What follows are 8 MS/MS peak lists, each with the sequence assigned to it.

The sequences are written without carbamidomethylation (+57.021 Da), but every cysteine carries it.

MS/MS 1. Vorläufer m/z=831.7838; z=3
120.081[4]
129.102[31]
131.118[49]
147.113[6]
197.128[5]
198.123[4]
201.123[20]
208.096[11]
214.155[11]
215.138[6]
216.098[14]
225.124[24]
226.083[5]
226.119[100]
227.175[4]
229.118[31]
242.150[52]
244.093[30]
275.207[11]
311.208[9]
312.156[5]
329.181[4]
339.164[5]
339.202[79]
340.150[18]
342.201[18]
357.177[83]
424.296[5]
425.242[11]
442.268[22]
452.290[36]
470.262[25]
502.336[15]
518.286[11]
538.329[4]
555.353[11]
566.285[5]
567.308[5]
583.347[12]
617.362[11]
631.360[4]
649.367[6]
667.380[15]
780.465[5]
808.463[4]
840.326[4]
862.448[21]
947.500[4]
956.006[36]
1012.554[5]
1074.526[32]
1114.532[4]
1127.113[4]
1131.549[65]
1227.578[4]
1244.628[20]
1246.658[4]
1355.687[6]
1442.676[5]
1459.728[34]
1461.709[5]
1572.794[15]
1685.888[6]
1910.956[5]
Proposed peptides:
  LQDILPQIISQLGPDNMDNLKK: 0.99
Mass error: -0.5 ppm | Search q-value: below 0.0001
Labelled peaks: 147.11 (y1), 275.21 (y2), 502.34 (y4), 617.36 (y5), 862.45 (y7), 1074.53 (y9), 1131.55 (y10), 566.29 (y10²⁺), 1244.63 (y11), 1459.73 (y13), 1572.79 (y14), 1685.89 (y15), 956.01 (y17²⁺), 1012.55 (y18²⁺), 242.15 (b2), 357.18 (b3), 470.26 (b4), 583.35 (b5), 808.46 (b7), 129.10 (y1-H2O), 1114.53 (y10-NH3), 947.50 (y17-NH3²⁺), 225.12 (b2-NH3), 339.16 (b3-H2O), 340.15 (b3-NH3), 214.16 (a2), 329.18 (a3), 442.27 (a4), 555.35 (a5), 780.47 (a7), 198.12 (int. PQ-CO), 201.12 (int. IS), 216.10 (int. SQ), 226.12 (int. PQ), 227.18 (int. IL), 229.12 (int. DI), 244.09 (int. QD), 339.20 (int. LPQ), 342.20 (int. DIL), 452.29 (int. ILPQ), 667.38 (int. PQIISQ)

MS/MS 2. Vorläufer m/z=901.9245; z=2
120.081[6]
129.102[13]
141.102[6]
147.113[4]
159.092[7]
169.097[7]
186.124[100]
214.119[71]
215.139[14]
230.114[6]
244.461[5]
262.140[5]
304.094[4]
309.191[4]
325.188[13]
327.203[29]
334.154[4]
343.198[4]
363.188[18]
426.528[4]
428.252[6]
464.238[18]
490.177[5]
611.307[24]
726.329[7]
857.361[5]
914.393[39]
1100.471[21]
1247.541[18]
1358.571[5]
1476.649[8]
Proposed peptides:
  NVLTQFWGMDFTTDK: 0.99
Mass error: -0.0 ppm | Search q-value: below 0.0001 | Organism: Arabidopsis thaliana
Labelled peaks: 147.11 (y1), 262.14 (y2), 363.19 (y3), 464.24 (y4), 611.31 (y5), 726.33 (y6), 857.36 (y7), 914.39 (y8), 1100.47 (y9), 1247.54 (y10), 1476.65 (y12), 214.12 (b2), 327.20 (b3), 428.25 (b4), 129.10 (y1-H2O), 1358.57 (y11-NH3), 309.19 (b3-H2O), 186.12 (a2), 215.14 (int. LT), 230.11 (int. TQ), 304.09 (int. GMD), 325.19 (int. LTQ-H2O), 334.15 (int. FW), 343.20 (int. LTQ), 490.18 (int. WGMD), 120.08 (immonium F), 159.09 (immonium W)

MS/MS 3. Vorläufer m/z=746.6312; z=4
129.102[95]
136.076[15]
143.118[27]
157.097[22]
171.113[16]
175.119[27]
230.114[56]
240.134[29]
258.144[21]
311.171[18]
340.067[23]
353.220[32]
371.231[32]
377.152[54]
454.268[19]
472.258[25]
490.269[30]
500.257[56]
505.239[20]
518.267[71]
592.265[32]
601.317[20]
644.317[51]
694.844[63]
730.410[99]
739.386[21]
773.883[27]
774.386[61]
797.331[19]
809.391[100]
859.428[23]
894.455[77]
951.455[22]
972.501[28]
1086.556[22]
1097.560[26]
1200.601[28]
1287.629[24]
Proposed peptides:
  EKLASVPSGGGGGVAVASATSGGGGGGGAPAAESKK: 0.90
Mass error: -1.7 ppm | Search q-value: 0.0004
Labelled peaks: 730.41 (y7), 972.50 (y11), 1086.56 (y13), 1200.60 (y15), 1287.63 (y16), 644.32 (y16²⁺), 694.84 (y17²⁺), 773.88 (y19²⁺), 809.39 (y20²⁺), 894.46 (y22²⁺), 258.14 (b2), 371.23 (b3), 1097.56 (b13), 129.10 (y1-H2O), 240.13 (b2-H2O), 353.22 (b3-H2O), 143.12 (int. VA-CO), 157.10 (int. GV), 171.11 (int. VA), 230.11 (int. ASA), 311.17 (int. APAA)

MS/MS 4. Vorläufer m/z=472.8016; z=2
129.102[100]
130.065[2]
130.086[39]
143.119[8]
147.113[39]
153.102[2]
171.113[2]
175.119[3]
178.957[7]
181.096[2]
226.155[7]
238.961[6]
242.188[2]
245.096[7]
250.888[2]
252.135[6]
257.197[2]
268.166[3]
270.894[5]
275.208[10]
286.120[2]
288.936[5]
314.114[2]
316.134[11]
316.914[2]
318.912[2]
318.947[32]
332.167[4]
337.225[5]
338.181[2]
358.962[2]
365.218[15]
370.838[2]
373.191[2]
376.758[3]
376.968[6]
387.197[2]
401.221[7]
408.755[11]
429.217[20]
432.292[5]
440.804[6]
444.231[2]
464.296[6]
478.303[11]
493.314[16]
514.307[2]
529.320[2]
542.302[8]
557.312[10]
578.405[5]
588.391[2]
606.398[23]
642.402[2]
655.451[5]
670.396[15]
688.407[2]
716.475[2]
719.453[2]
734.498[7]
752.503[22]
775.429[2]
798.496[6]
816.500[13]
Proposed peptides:
  KPM(ox)ALIKK: 0.99
Mass error: -0.2 ppm | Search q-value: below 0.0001
Labelled peaks: 147.11 (y1), 275.21 (y2), 719.45 (y6), 816.50 (y7), 408.76 (y7²⁺), 226.16 (b2), 373.19 (b3), 444.23 (b4), 557.31 (b5), 670.40 (b6), 798.50 (b7), 129.10 (y1-H2O), 130.09 (y1-NH3), 257.20 (y2-H2O), 655.45 (y6-CH4SO), 752.50 (y7-CH4SO), 376.76 (y7-CH4SO²⁺), 493.31 (b5-CH4SO), 606.40 (b6-CH4SO), 734.50 (b7-CH4SO), 529.32 (a5), 642.40 (a6), 440.80 (parent-CH4SO²⁺), 316.13 (int. PM(ox)A), 332.17 (int. M(ox)AL), 429.22 (int. PM(ox)AL), 542.30 (int. PM(ox)ALI)

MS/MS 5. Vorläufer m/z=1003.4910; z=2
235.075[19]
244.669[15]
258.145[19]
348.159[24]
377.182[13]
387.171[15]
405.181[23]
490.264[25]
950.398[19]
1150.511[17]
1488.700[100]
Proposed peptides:
  M(ox)SLGLPVAATVNCADNTGAK: 0.90
Mass error: +3.3 ppm | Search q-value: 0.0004
Labelled peaks: 490.26 (y5), 950.40 (y9), 1150.51 (y11), 1488.70 (y15), 235.08 (b2), 348.16 (b3), 405.18 (b4), 258.15 (y3-NH3), 387.17 (b4-H2O), 377.18 (a4)

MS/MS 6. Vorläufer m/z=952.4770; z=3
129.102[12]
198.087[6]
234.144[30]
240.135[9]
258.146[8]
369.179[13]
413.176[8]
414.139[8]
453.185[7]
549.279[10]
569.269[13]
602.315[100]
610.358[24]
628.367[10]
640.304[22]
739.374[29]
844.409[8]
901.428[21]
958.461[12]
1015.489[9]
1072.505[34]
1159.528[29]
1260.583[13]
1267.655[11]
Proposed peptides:
  EKLASVPSGGGGGVAVASATSGGGGGGGAPAAESK: 0.90
Mass error: +1.2 ppm | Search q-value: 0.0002
Labelled peaks: 234.14 (y2), 602.32 (y6), 844.41 (y10), 901.43 (y11), 958.46 (y12), 1015.49 (y13), 1072.51 (y14), 1159.53 (y15), 1260.58 (y16), 258.15 (b2), 628.37 (b6), 549.28 (b13²⁺), 1267.66 (b15), 129.10 (y1-H2O), 240.14 (b2-H2O), 610.36 (b6-H2O), 369.18 (int. PAAE), 413.18 (int. PSGGGG)

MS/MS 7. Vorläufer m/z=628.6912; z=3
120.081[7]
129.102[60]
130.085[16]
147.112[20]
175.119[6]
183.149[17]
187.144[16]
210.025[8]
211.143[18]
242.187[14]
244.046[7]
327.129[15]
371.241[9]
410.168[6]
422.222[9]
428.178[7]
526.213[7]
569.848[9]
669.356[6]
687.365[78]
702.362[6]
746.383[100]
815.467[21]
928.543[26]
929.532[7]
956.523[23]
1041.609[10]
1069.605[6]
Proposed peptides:
  TIRYPDPLIKPNDTIK: 0.90
Mass error: +0.1 ppm | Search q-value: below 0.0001
Labelled peaks: 147.11 (y1), 687.37 (y6), 815.47 (y7), 928.54 (y8), 569.85 (y10²⁺), 371.24 (b3), 746.38 (b6), 422.22 (b7²⁺), 956.52 (b8), 1069.61 (b9), 129.10 (y1-H2O), 130.09 (y1-NH3), 242.19 (y2-H2O), 669.36 (y6-H2O), 187.14 (a2), 1041.61 (a9), 183.15 (int. PL-CO), 211.14 (int. PL), 327.13 (int. PND), 428.18 (int. PNDT)

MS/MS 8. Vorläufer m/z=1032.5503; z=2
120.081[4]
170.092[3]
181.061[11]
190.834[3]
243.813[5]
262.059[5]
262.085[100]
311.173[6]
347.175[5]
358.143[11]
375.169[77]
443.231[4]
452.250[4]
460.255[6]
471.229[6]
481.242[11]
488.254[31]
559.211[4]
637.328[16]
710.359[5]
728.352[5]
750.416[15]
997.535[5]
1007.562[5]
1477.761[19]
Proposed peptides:
  NM(ox)IIVPEMIGSIIGVYNGK: 0.90
Mass error: +3.2 ppm | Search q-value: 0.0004
Labelled peaks: 481.24 (y4), 637.33 (y6), 750.42 (y7), 1007.56 (y10), 1477.76 (y14), 262.09 (b2), 375.17 (b3), 488.25 (b4), 311.17 (b3-CH4SO), 358.14 (b3-NH3), 471.23 (b4-NH3), 347.18 (a3), 460.26 (a4)

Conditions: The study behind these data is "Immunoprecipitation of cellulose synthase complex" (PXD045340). Species of origin: Arabidopsis thaliana. Recorded for this sample: material: seedlings; genotype: expressing LTi6b-GFP; treatment: control bait LTi6b-GFP; time: 10 days old; extract: GFP-Trap immunoprecipitation, on-bead trypsin digest. Proteolytic enzyme: trypsin. Spectra were recorded on Q Exactive using HCD fragmentation.